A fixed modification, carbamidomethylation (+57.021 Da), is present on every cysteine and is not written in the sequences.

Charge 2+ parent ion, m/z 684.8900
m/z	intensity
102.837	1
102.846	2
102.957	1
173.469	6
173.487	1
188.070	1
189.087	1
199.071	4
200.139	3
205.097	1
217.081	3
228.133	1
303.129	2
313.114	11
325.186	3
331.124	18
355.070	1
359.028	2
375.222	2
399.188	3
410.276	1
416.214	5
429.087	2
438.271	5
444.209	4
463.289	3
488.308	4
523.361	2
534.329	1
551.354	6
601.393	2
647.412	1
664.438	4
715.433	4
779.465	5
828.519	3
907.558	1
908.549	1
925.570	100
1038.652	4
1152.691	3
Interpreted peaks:
189.087: a2
199.071: b2-18
200.139: int(NI-28)
217.081: b2
228.133: int(NI)
303.129: a3
313.114: b3-18
325.186: int(NIP)
331.124: b3
375.222: y3
416.214: a4
438.271: int(NIPL)
444.209: b4
463.289: y8^2+
488.308: y4
551.354: int(PLNIL)
601.393: y5
664.438: int(PLNILL)
715.433: y6
828.519: y7
907.558: y8-18
908.549: y8-17
925.570: y8
1038.652: y9
1152.691: y10
Best match: DTNIPLNILLDK
Est. probability: 0.99
Chemical formula: C61H105N15O20; Share of listed intensity explained: 86%; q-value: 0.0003; Source protein: GYF domain-containing protein (mpd2, B6K087); Location: 273-284; Protein's organism: Schizosaccharomyces japonicus; Measured neutral mass: 1367.765 Da

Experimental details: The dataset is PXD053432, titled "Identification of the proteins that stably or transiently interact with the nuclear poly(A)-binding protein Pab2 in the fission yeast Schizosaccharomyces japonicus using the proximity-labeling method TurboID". The sample is from Schizosaccharomyces japonicus. Conditions of this sample: material: vegetative cells; genotype: Pab2-TurboID fusion; treatment: bait: Pab2-TurboID proximity labeling; extract: streptavidin enrichment of biotinylated proteins. The peptides come from proteins digested with trypsin. Measured on Orbitrap Fusion (HCD).